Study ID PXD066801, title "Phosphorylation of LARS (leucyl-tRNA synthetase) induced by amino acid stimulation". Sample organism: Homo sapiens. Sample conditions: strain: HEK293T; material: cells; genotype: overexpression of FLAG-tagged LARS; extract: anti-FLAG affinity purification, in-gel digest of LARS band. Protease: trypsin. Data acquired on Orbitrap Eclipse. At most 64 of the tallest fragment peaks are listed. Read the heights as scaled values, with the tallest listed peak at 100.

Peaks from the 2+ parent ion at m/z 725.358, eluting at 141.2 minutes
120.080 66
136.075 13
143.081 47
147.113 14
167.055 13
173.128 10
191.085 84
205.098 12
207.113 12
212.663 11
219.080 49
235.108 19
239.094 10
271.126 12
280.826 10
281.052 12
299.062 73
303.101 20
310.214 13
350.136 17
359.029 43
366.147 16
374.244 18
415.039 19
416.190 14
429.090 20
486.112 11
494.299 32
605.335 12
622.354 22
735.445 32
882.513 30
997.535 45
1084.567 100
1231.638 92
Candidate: SMFSDFLQSFLK, high, 99%
Modifications: none
Molecular formula: C68H100N14O19S
Monoisotopic mass: 1448.7010 Da
Matched intensity: 63%
Source protein: Nuclear pore complex protein Nup107 (NUP107, P57740)
Precursor neutral mass: 1448.701 Da
Residues whose order the peaks leave open: S1-M2, S9-L11
Annotated peaks:
120.080 66 Imm-F
136.075 13 n/a
143.081 47 n/a
147.113 14 y1
167.055 13 n/a
173.128 10 n/a
191.085 84 a2
205.098 12 n/a
207.113 12 internal-FS-CO
212.663 11 n/a
219.080 49 b2
235.108 19 internal-FS
239.094 10 n/a
271.126 12 n/a
280.826 10 n/a
281.052 12 n/a
299.062 73 n/a
303.101 20 n/a
310.214 13 n/a
350.136 17 internal-FSD
359.029 43 n/a
366.147 16 b3
374.244 18 n/a
415.039 19 n/a
416.190 14 n/a
429.090 20 n/a
486.112 11 n/a
494.299 32 y4
605.335 12 y5-NH3
622.354 22 y5
735.445 32 y6
882.513 30 y7
997.535 45 y8
1084.567 100 y9
1231.638 92 y10